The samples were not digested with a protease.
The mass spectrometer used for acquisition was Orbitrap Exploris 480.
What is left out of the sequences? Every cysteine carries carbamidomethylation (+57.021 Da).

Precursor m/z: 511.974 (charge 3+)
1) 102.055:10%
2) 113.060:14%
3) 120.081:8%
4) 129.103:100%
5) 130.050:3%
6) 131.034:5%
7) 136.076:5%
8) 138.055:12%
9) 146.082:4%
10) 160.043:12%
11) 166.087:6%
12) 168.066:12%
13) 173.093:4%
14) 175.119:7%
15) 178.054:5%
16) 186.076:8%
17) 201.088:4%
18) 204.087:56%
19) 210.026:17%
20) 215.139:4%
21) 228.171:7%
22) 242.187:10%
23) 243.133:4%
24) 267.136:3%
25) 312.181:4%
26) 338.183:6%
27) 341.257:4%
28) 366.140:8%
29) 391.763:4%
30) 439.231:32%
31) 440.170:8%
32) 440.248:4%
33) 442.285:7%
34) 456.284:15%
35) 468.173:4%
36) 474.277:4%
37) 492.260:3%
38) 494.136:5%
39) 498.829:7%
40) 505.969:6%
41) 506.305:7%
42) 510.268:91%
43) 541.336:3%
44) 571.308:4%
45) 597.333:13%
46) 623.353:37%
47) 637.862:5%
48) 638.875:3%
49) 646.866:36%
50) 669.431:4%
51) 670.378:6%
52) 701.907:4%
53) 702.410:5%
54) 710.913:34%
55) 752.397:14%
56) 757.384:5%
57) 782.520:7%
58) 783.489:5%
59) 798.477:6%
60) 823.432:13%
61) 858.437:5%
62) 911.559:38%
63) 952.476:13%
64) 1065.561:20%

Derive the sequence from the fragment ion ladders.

Precursor neutral mass is 1532.900 Da (m/z 511.974, charge state 3+).

y series, C-terminal end first, starting from the mass of water plus a proton (19.018):
y1 175.119: +156.101 = R
y2 338.183: +163.064 = Y
y3 439.231: +101.048 = T
y4 510.268: +71.037 = A
y5 623.353: +113.085 = L/I
y6 752.397: +129.044 = E
y7 823.432: +71.035 = A
y8 952.476: +129.044 = E
y9 1065.561: +113.085 = L/I
From the last y ion up to MH+: 468.35 = a gap (residues unknown)

The b series goes from the N-terminus, and its starting value is a proton (1.007):
b2 242.187: +241.180 = maybe K + L/I; order not shown
b3 341.257: +99.070 = V
b? 782.520: +441.263 = a gap (residues unknown)
b? 911.559: +129.039 = E

Between the cleavages of b 341.257 and y 1065.561, by the precursor mass: 128.10 = K

Together the steps give [241.180 Da]VKLEAELATYR, with each open stretch written as its mass. L = Leu or Ile.

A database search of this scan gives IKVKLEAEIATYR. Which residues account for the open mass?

241.180: IK, 241.179 by calculation
The whole peptide comes to 1532.893 Da, against 1532.900 measured.

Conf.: 0.99
Interpreted peaks:
175.119	y1
338.183	y2
439.231	y3
510.268	y4
623.353	y5
312.181	y5++
752.397	y6
823.432	y7
952.476	y8
1065.561	y9
597.333	y10++
646.866	y11++
710.913	y12++
474.277	y12+++
242.187	b2
341.257	b3
782.520	b7
391.763	b7++
911.559	b8
456.284	b8++
492.260	y4-H2O
637.862	y11-H2O++
701.907	y12-H2O++
505.969	parent-H2O+++
173.093	int(AT)
201.088	int(EA)
215.139	int(LE-CO)
228.171	int(KV)
243.133	int(LE)
102.055	imm(E)
136.076	imm(Y)
506.305	parent-H2O+++ isotope
702.410	y12-H2O++ isotope